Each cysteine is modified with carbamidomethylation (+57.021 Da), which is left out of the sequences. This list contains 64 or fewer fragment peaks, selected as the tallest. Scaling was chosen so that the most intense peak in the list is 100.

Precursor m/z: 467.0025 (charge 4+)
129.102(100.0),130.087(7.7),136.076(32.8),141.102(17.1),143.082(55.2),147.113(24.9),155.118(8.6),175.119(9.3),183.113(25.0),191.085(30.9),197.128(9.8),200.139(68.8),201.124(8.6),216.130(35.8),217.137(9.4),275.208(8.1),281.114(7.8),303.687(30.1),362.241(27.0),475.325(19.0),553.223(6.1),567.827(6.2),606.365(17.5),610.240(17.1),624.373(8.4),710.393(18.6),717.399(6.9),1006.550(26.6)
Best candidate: NISMGDLKGTLEMISKK
Probability: 99%
Mods: none | Calculated mass: 1863.9798 Da | Error: +0.6 ppm | Share of listed intensity explained: 63% | Cleavages seen: 9 of 16 | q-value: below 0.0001 | From protein: Phenylalanine--tRNA ligase alpha subunit (pheS, Q8CWX1) | Position in protein: 226-242 | Taxon: Streptococcus mutans
Peaks accounted for: [(129.102, "y1-H2O"), (130.087, "y1-NH3"), (147.113, "y1"), (183.113, "int IS-H2O"), (200.139, "a2"), (201.124, "int IS"), (275.208, "y2"), (303.687, "y5(2+)"), (362.241, "y3"), (475.325, "y4"), (567.827, "y10(2+)"), (606.365, "y5"), (624.373, "y11(2+)"), (710.393, "y13(2+)"), (717.399, "y6-H2O"), (1006.550, "y9")]

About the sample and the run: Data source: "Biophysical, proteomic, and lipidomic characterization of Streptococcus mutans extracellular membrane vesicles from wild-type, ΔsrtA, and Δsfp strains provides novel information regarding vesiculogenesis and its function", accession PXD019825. Sample: Streptococcus mutans serotype C. Bligh and Dyer protein extraction, trypsin/Lys-C digestion, nanoLC on C18 with a 260 min gradient, Q Exactive HF Orbitrap, label-free, data-dependent acquisition. Conditions of this sample: material: cytoplasmic membrane; medium: Terleckyj defined medium; genotype: wild type. Digestion protease: trypsin. The spectra were recorded on Q Exactive HF.